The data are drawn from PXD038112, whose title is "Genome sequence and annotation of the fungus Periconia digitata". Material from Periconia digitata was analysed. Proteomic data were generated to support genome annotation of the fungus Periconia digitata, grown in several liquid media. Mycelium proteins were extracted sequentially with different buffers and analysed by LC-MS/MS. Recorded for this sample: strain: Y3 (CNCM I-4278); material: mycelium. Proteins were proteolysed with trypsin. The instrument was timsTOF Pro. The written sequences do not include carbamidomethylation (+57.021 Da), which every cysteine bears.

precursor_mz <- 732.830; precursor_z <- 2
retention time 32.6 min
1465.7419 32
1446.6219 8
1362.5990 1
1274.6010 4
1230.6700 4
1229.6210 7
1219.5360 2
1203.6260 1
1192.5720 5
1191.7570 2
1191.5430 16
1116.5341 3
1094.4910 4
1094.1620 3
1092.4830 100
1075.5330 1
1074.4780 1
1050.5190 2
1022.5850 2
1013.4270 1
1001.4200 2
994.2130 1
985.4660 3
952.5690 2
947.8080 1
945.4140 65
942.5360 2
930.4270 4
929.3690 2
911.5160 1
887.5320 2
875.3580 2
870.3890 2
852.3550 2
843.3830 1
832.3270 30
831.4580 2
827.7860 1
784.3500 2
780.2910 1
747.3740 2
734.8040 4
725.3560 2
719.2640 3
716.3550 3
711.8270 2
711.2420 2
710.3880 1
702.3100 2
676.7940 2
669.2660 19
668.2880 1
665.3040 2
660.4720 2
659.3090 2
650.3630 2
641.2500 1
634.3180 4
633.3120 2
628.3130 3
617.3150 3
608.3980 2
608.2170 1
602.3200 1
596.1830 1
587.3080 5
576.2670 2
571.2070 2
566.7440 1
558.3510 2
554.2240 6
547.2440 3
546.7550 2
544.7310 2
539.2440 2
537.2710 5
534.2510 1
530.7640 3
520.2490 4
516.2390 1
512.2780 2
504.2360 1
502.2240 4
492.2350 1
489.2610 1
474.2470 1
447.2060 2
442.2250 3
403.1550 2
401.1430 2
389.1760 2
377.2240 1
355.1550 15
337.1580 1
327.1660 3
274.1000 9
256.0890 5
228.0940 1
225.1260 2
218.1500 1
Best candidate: DGTVFLYDYEDK
ID confidence: 0.99
Modified residues: none | Formula: C67H93N13O24 | Matched intensity: 55% | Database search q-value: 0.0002 | Protein match: Electron transfer flavoprotein-ubiquinone oxidoreductase (PDIGIT_LOCUS13152, A0A9W4US61) | Protein's organism: Periconia digitata | Order not shown by the fragments: D1-T3, D8-Y9, E10-K12
Marked peaks: 256.0890 = b3-H2O | 274.1000 = b3 | 355.1550 = b4-H2O | 502.2240 = b5-H2O | 520.2490 = b5 | 539.2440 = internal-FLYD | 546.7550 = y8++ | 633.3120 = b6 | 669.2660 = y5 | 832.3270 = y6 | 945.4140 = y7 | 1074.4780 = b9 | 1092.4830 = y8 | 1191.5430 = y9 | 1274.6010 = y10-H2O